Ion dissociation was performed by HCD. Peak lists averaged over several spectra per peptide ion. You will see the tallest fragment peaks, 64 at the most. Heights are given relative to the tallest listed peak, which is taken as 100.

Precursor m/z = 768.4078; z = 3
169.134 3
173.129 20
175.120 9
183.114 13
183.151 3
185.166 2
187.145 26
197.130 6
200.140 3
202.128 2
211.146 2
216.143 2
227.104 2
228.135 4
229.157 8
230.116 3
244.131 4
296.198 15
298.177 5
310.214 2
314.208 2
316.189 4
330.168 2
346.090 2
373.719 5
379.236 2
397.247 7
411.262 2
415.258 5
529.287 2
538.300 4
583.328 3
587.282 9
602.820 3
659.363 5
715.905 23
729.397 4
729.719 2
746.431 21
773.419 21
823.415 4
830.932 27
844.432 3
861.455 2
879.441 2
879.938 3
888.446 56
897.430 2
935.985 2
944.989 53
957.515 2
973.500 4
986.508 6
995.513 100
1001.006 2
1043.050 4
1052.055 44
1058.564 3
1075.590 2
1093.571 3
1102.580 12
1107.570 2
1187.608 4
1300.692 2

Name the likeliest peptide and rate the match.
VTITLDDDLLETLDSLSQRR, near certain

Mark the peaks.
  173.129 a2+
  175.120 y1+
  183.114 b2-H2O+
  296.198 b3-H2O+
  298.177 internal-TIT-H2O
  314.208 b3+
  316.189 internal-TIT
  330.168 internal-TLD
  346.090 internal-DDD
  373.719 y6++
  397.247 b4-H2O+
  415.258 b4+
  529.287 y4-NH3+
  538.300 y9++
  602.820 y10++
  659.363 y11++
  715.905 y12++
  729.397 y6-NH3+
  746.431 y6+
  773.419 y13++
  830.932 y14++
  844.432 y7-NH3+
  861.455 y7+
  879.441 y15-H2O++
  879.938 y15-NH3++
  888.446 y15++
  935.985 y16-H2O++
  944.989 y16++
  957.515 y8-NH3+
  986.508 b9+
  995.513 y17++
  1043.050 y18-H2O++
  1052.055 y18++
  1058.564 y9-NH3+
  1075.590 y9+
  1093.571 y19-H2O++
  1102.580 y19++
  1187.608 y10-NH3+
  1300.692 y11-NH3+

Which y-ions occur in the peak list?
y1, y6, y7, y9, y10, y11, y12, y13, y14, y15, y16, y17, y18 and y19.

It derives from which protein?
Nickel-responsive regulator (nikR, P0A6Z6), residues 4 to 23.